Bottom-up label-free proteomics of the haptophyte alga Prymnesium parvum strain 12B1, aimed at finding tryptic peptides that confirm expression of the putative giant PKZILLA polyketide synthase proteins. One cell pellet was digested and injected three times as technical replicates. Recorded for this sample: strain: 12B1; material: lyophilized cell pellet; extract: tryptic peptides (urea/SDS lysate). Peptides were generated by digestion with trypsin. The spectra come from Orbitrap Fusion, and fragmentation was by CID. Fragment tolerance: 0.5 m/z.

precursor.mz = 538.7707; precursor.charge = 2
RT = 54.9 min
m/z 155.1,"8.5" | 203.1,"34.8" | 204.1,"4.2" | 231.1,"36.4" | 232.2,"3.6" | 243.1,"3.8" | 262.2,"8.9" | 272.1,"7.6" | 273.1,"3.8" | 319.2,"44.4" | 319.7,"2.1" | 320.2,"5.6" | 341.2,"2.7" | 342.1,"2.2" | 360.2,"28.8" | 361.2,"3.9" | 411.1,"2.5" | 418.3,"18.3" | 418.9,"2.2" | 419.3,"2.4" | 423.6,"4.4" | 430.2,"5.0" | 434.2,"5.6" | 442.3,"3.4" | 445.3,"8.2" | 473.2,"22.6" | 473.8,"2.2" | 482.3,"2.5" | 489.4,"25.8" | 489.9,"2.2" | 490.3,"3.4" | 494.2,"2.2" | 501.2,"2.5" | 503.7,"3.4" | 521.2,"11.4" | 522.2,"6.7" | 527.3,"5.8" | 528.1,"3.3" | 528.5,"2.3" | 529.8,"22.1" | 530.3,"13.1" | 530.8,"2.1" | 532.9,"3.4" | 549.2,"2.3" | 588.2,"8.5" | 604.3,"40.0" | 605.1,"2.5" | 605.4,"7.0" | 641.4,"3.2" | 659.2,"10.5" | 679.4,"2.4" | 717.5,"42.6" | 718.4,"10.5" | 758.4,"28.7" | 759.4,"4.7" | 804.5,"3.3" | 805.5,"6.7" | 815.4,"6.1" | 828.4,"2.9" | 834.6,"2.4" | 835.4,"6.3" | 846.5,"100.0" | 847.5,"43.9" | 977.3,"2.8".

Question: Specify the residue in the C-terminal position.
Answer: That is arginine (R).

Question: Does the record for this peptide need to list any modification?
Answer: No modifications to list.

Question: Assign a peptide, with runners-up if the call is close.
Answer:
1. VMEIDAVGSR | high

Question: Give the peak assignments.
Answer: y2 = 262.2, y3 = 319.2, y4 = 418.3, y6 = 604.3, y7 = 717.5, y8 = 846.5, b2 = 231.1, b3 = 360.2, b4 = 473.2, b5 = 588.2, b6 = 659.2, b7 = 758.4, b8 = 815.4, y8-H2O = 828.4, b6-H2O = 641.4, a2 = 203.1, a4 = 445.3, y5 or y9^2 = 489.4, p-H2O^2 = 529.8, b3 iso1 = 361.2, y7 iso1 = 718.4, b7 iso1 = 759.4, y8 iso1 = 847.5

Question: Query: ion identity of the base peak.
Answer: Ion y8 is the peak at m/z 846.5: the last 8 residues (EIDAVGSR), charge 1+.

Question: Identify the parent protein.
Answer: phenylalanine--tRNA ligase (AB1Y20_021792, A0AB34JKF9), residues 62 to 71 (not unique: other genes encoding it, 1).

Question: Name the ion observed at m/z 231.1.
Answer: You are looking at b2 at m/z 231.1, which corresponds to the first 2 residues (VM), charge 1+.

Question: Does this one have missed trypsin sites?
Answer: None present.